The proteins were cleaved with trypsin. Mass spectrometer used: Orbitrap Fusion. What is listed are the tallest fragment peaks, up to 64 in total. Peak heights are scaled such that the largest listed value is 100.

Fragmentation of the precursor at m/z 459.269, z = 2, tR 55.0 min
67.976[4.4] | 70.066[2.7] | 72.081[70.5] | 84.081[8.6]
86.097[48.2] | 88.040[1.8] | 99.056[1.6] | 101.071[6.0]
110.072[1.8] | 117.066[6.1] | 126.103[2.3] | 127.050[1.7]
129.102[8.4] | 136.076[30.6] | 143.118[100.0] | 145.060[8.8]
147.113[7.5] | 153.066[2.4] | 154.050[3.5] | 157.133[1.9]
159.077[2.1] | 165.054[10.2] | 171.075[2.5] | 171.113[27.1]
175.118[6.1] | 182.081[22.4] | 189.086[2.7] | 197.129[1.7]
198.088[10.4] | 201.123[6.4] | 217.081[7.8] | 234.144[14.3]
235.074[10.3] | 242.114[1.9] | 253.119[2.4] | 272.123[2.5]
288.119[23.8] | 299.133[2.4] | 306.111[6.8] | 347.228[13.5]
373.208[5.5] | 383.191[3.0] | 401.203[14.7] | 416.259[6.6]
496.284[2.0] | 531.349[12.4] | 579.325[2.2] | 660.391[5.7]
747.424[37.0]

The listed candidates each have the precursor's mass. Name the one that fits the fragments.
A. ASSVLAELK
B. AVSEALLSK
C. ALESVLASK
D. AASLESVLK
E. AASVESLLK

Candidate B. Matching b and y ions: 2 for A, 7 for B, 3 for C, 1 for D and 1 for E.

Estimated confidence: very strong
Ion assignments: {"imm. V": 72.081, "imm. K-NH3": 84.081, "imm. L/I": 86.097, "y1-H2O": 129.102, "a2": 143.118, "y1": 147.113, "b2": 171.113, "internal SE-CO": 189.086, "internal LS": 201.123, "internal SE": 217.081, "y2": 234.144, "internal SEA": 288.119, "y3": 347.228, "internal SEAL": 401.203, "y5": 531.349, "y6": 660.391, "y7": 747.424}